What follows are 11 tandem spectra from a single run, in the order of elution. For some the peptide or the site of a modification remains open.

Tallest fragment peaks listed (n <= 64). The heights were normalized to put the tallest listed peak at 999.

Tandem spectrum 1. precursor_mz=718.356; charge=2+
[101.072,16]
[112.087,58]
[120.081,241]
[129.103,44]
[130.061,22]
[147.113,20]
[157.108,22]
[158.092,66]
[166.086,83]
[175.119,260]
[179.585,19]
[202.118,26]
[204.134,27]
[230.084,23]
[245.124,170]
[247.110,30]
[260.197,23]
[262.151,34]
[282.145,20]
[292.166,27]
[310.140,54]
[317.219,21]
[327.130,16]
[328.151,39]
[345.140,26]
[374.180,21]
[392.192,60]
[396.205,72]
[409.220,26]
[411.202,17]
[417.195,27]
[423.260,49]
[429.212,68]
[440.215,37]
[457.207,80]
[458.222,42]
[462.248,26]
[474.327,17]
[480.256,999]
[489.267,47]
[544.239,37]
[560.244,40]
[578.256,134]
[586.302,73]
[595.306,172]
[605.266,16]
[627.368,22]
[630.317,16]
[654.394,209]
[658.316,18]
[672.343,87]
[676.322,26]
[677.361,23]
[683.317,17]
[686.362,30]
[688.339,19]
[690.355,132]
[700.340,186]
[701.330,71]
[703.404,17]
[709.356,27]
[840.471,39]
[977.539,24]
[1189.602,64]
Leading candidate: VM(+15.99)PN(+0.98)HHLSQTVR
P(correct): 30%
Peak identities: 101.072 = imm. Q; 112.087 = imm. R-NH3; 157.108 = y1-H2O; 158.092 = y1-NH3; 175.119 = y1; 247.110 = b2; 480.256 = y8-H2O^2; 489.267 = y8^2; 586.302 = y10-H2O^2; 595.306 = y10^2; 686.362 = prec-CH4SO^2; 703.404 = y6; 709.356 = prec-H2O^2; 840.471 = y7; 977.539 = y8; 1189.602 = y10

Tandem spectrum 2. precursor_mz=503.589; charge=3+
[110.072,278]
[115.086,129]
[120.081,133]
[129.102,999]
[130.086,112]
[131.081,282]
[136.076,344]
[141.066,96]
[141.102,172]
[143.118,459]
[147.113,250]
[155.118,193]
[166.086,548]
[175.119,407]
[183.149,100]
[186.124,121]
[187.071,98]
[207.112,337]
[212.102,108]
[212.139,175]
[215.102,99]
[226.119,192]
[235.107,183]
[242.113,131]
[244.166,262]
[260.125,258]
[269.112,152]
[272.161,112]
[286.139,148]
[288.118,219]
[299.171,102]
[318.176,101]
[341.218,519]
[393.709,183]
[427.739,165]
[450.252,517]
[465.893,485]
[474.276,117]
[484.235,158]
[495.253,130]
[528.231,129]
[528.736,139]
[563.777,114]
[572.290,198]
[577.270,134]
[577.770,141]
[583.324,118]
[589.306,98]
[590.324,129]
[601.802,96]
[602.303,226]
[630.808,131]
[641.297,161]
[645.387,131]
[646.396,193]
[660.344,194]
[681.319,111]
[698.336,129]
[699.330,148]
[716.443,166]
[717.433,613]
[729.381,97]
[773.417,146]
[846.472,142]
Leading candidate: LPQQQYSGHQ(+0.98)PPK
P(correct): 15%
Not ruled out: LPQQQ(+0.98)YSGHQPPK - 15%; LPQQ(+0.98)QYSGHQPPK - 15%; LPQ(+0.98)QQYSGHQPPK - 5%
Peak identities (first sequence): 110.072 = imm. H; 129.102 = y1-H2O; 130.086 = y1-NH3; 136.076 = imm. Y; 147.113 = y1; 183.149 = a2; 244.166 = y2; 341.218 = y3; 465.893 = y12^3; 577.270 = y10-NH3^2; 577.770 = y10-NH3^2 M+1; 641.297 = y11-NH3^2; 698.336 = y12^2

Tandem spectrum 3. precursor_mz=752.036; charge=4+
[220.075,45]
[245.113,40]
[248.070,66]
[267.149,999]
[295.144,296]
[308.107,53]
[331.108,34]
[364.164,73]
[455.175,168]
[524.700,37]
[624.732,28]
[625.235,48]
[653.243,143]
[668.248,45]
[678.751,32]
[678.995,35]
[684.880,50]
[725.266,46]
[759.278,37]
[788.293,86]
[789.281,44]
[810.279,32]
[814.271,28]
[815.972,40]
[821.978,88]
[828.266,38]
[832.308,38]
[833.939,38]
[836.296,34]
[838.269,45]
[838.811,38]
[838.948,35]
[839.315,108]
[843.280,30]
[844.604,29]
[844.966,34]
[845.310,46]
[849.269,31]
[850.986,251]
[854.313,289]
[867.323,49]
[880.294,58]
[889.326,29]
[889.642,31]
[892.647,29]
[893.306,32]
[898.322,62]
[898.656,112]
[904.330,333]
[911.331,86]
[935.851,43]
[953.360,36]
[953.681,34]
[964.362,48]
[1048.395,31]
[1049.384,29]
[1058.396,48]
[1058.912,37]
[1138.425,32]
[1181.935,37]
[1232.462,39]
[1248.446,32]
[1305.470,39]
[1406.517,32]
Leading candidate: FFC(+57.02)STSC(+57.02)STGHANNEPC(+57.02)HGE(+57.02)GSC(+57.02)GC(+57.02)K
P(correct): 30%
Not ruled out: FFC(+57.02)STSC(+57.02)STGHANNEPC(+57.02)H(+57.02)GEGSC(+57.02)GC(+57.02)K - 20%; FFC(+57.02)STSC(+57.02)STGHANNEPC(+57.02)HGEGSC(+57.02)GC(+57.02)K(+57.02) - 20%
Peak identities (first sequence): 220.075 = internal-C(+57.02)S-CO; 248.070 = internal-C(+57.02)S; 267.149 = a2; 295.144 = b2; 308.107 = internal-FC(+57.02); 364.164 = y3; 455.175 = b3; 524.700 = y9^2; 625.235 = b5-H2O; 653.243 = y11^2; 668.248 = y6; 759.278 = y20^3; 788.293 = y21^3; 821.978 = y22^3; 836.296 = y7-H2O; 850.986 = y23^3; 854.313 = y7; 867.323 = y15^2; 904.330 = y24^3; 911.331 = y8; 935.851 = y16^2; 953.360 = y25^3; 953.681 = b25^3; 964.362 = y17^2; 1048.395 = y9; 1058.396 = y19^2; 1138.425 = y20^2; 1181.935 = y21^2; 1232.462 = y22^2; 1305.470 = y11

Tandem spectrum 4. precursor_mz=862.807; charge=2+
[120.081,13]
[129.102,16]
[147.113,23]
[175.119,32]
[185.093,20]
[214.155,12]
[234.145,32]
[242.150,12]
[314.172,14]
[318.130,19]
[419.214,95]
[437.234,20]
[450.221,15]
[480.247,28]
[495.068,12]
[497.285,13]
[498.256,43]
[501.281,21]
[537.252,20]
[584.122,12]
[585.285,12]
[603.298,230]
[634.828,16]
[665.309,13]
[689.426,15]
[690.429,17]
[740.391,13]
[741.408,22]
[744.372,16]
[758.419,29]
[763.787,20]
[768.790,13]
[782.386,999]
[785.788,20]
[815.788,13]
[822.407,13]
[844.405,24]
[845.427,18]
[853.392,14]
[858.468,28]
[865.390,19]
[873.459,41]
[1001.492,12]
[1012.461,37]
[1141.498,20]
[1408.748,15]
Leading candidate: DSGAEAEFAEQSSESK with an iron(III) ion in place of three protons (+52.911 Da); the site is not settled
P(correct): 40%
Peak identities: 120.081 = imm. F; 129.102 = y1-H2O; 147.113 = y1; 234.145 = y2; 450.221 = y4; 495.068 = b5-H2O; 537.252 = y5; 584.122 = b6; 665.309 = y6; 865.390 = y8; 1012.461 = y9; 1141.498 = y10

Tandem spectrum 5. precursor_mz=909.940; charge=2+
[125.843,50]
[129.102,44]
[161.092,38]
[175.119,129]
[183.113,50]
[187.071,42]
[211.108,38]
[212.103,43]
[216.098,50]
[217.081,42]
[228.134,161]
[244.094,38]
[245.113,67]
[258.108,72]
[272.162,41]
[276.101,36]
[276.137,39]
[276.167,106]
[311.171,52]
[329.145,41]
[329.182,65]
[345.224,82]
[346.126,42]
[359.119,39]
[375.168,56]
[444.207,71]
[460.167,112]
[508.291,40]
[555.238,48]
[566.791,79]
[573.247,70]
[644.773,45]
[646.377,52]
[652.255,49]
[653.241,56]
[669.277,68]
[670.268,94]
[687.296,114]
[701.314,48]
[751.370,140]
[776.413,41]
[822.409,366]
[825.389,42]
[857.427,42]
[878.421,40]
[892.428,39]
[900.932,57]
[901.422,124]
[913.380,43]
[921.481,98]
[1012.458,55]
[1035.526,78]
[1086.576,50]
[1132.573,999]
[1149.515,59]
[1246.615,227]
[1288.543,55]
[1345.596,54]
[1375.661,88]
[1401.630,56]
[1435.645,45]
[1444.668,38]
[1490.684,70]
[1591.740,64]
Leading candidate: LNTDENPNVAS(+27.99)QYGIR
P(correct): 85%
Chemical formula: C76H119N23O29; Calculated mass: 1817.8544 Da
Peak identities: 175.119 = y1; 187.071 = internal-AS(+27.99); 211.108 = b2-NH3; 212.103 = internal-NP; 216.098 = internal-NT; 217.081 = internal-TD; 228.134 = b2; 244.094 = internal-EN; 311.171 = b3-H2O; 329.182 = b3; 345.224 = y3; 346.126 = internal-TDE; 359.119 = internal-DEN; 444.207 = b4; 460.167 = internal-NTDE; 508.291 = y4; 555.238 = b5-H2O; 566.791 = y10^2; 573.247 = b5; 669.277 = b6-H2O; 670.268 = b6-NH3; 687.296 = b6; 751.370 = y6; 822.409 = y7; 900.932 = prec-H2O^2; 901.422 = prec-NH3^2; 921.481 = y8; 1035.526 = y9; 1132.573 = y10; 1246.615 = y11; 1375.661 = y12; 1490.684 = y13; 1591.740 = y14

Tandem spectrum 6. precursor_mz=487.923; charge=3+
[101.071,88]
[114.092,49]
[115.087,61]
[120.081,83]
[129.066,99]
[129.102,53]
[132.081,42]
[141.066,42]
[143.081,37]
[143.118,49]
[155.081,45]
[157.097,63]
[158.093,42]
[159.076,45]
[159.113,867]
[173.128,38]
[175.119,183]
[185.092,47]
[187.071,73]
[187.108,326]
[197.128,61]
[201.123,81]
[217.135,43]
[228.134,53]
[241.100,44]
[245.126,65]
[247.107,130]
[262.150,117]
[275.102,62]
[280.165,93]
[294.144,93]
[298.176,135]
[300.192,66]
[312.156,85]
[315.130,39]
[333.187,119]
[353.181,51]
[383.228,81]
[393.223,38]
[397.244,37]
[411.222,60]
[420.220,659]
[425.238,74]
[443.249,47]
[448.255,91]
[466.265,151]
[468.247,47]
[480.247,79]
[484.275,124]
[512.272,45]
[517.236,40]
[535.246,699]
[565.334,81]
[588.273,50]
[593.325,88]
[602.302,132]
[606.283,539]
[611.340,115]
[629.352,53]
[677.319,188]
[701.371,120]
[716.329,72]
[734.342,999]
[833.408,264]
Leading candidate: SVITT(+27.99)VVGAADSASR
P(correct): 50%
Not ruled out: SVIT(+27.99)TVVGAADSASR - 35%
Peak identities (first sequence): 101.071 = internal-GA-CO; 115.087 = internal-AA-CO; 129.066 = internal-GA; 129.102 = internal-VG-CO; 141.066 = internal-SA-H2O; 143.081 = internal-AA; 157.097 = internal-VG; 158.093 = y1-NH3; 159.076 = internal-SA; 159.113 = a2; 175.119 = y1; 187.071 = internal-AD; 187.108 = b2; 228.134 = internal-VGA; 245.126 = y2-NH3; 262.150 = y2; 300.192 = b3; 315.130 = internal-GAAD; 333.187 = y3; 383.228 = b4-H2O; 420.220 = y4; 443.249 = internal-VITT(+27.99); 512.272 = b5-H2O; 517.236 = y5-H2O; 535.246 = y5; 588.273 = y6-H2O; 606.283 = y6; 611.340 = b6-H2O; 629.352 = b6; 677.319 = y7; 716.329 = y8-H2O; 734.342 = y8; 833.408 = y9

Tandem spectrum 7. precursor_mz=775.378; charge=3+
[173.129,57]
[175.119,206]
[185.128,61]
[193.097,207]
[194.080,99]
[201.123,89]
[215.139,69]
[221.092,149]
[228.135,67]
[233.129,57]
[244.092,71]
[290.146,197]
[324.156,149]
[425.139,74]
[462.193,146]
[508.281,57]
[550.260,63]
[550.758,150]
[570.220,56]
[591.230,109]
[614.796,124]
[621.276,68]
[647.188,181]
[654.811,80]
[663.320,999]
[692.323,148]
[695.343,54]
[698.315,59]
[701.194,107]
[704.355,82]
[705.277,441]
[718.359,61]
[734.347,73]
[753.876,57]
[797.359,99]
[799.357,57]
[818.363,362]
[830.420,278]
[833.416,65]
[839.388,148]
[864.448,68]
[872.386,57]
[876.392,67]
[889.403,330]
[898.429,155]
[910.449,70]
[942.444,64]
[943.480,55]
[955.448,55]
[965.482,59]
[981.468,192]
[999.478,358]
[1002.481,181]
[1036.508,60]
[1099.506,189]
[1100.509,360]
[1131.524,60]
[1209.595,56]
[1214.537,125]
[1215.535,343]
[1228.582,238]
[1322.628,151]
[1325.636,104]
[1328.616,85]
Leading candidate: no confident match

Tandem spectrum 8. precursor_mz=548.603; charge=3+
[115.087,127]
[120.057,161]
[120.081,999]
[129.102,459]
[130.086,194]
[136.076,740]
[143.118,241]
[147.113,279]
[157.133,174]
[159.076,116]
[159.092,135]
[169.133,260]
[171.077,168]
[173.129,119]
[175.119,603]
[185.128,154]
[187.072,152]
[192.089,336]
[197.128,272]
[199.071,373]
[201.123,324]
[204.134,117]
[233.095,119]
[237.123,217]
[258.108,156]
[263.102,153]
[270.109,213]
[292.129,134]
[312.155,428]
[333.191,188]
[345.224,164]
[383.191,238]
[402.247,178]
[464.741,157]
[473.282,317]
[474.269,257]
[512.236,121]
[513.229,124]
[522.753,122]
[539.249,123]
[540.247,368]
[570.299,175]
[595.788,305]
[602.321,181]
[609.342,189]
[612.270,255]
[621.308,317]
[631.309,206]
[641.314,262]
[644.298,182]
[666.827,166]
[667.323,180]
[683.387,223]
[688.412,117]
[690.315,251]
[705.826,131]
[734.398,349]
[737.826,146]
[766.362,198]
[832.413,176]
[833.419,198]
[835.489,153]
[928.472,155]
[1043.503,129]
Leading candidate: (+26.02)-LGDAAFDGHLNFNAR
P(correct): 90%
Calculated mass: 1642.7852 Da
Peak identities: 120.081 = imm. F; 169.133 = a2; 175.119 = y1; 197.128 = b2; 258.108 = internal-DAA; 312.155 = b3; 383.191 = b4; 464.741 = y8^2; 595.788 = y10^2; 621.308 = y5; 631.309 = y11^2; 666.827 = y12^2; 667.323 = y12^2 M+1; 734.398 = y6; 928.472 = y8; 1043.503 = y9

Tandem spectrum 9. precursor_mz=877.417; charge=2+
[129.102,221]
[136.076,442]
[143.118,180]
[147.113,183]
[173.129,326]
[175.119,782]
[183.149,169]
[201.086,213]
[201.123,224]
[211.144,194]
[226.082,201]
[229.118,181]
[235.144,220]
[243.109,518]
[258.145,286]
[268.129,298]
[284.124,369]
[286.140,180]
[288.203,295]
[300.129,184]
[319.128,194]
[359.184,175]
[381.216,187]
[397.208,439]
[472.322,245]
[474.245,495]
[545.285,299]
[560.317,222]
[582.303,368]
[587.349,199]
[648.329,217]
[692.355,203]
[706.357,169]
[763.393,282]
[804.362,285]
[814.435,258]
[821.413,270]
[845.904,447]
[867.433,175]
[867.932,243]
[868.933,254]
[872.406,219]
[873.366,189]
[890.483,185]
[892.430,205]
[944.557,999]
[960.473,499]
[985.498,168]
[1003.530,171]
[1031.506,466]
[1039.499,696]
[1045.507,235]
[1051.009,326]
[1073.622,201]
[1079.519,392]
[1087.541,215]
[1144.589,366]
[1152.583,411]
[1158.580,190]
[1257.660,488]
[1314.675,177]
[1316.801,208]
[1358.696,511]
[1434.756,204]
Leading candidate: AESDAQIFEAFAPW(+15.99)R
P(correct): 60%
Not ruled out: AESDAQIFEAFAP(+15.99)WR - 10%
Peak identities (first sequence): 175.119 = y1; 201.086 = b2; 359.184 = y2-H2O; 474.245 = y3; 545.285 = y4; 692.355 = y5; 763.393 = y6; 892.430 = y7; 1039.499 = y8; 1152.583 = y9

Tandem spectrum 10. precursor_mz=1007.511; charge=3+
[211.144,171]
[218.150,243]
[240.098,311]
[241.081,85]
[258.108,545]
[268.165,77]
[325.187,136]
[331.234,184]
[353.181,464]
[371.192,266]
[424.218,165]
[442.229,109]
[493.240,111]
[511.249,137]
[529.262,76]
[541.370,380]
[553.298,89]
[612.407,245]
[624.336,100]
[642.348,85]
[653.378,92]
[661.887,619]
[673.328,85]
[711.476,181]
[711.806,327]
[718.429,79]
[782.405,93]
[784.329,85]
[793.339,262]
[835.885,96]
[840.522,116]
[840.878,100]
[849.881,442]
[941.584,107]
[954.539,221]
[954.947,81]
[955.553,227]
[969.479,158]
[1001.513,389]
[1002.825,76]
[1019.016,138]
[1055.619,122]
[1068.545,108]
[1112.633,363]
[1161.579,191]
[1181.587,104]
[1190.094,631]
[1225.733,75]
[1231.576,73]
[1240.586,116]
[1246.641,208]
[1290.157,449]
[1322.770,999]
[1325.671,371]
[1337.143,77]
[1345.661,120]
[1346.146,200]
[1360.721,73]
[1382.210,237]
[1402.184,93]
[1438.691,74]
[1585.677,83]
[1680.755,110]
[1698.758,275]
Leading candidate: EQLASLGGEVVGEDYLPLGNTEVAPIIAK + a calcium ion in place of two protons (+37.947 Da) (site open)
P(correct): 90%
Peak identities: 211.144 = internal-LP; 218.150 = y2; 240.098 = b2-H2O; 241.081 = b2-NH3; 258.108 = b2; 268.165 = internal-PLG; 331.234 = y3; 353.181 = b3-H2O; 371.192 = b3; 424.218 = b4-H2O; 442.229 = b4; 511.249 = b5-H2O; 529.262 = b5; 541.370 = y5; 612.407 = y6; 624.336 = b6-H2O; 642.348 = b6; 653.378 = y13-NH3^2; 661.887 = y13^2; 711.476 = y7; 718.429 = y14^2; 840.522 = y8; 969.479 = y18^2; 1001.513 = prec-H2O^3; 1019.016 = y19^2; 1055.619 = y10; 1068.545 = y20^2; 1112.633 = y11; 1161.579 = y22^2; 1181.587 = y23-NH3^2; 1190.094 = y23^2; 1246.641 = y24^2; 1290.157 = y25^2; 1322.770 = y13; 1325.671 = y26^2; 1382.210 = y27^2; 1585.677 = b15; 1680.755 = b16-H2O; 1698.758 = b16

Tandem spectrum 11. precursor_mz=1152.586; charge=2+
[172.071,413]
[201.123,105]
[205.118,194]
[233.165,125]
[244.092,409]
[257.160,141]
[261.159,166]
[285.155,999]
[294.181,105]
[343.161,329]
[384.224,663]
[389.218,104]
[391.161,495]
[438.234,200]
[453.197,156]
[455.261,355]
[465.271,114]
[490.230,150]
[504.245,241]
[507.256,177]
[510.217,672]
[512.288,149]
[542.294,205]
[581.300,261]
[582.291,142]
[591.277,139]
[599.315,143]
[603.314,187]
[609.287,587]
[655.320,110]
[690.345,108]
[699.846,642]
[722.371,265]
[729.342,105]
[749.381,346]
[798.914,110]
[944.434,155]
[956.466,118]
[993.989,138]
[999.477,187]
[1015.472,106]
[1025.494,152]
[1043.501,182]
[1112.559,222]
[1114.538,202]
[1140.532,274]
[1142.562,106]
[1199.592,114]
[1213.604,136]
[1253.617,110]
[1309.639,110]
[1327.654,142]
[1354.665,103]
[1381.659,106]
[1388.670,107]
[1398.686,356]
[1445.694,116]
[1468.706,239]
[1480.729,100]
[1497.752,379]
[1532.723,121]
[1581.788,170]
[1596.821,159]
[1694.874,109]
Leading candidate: (+57.02)-GGIVASGPTSDLSQAVVDQFLSV
P(correct): 50%
Peak identities: 172.071 = b2; 205.118 = y2; 257.160 = a3; 285.155 = b3; 343.161 = internal-VDQ; 384.224 = b4; 389.218 = internal-QFL; 391.161 = internal-DQF; 455.261 = b5; 465.271 = y4; 490.230 = internal-VDQF; 504.245 = internal-DQFL; 542.294 = b6; 581.300 = b7-H2O; 599.315 = b7; 690.345 = y6-H2O; 999.477 = b11; 1112.559 = b12; 1199.592 = b13; 1309.639 = b14-H2O; 1327.654 = b14; 1381.659 = b15-NH3; 1398.686 = b15; 1480.729 = b16-NH3; 1497.752 = b16; 1596.821 = b17

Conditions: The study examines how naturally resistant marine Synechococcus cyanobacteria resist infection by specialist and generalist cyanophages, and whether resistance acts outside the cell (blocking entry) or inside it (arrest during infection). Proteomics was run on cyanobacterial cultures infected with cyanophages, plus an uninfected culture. Cleaved with trypsin. Peptides were fragmented with HCD and the spectra were recorded on Q Exactive.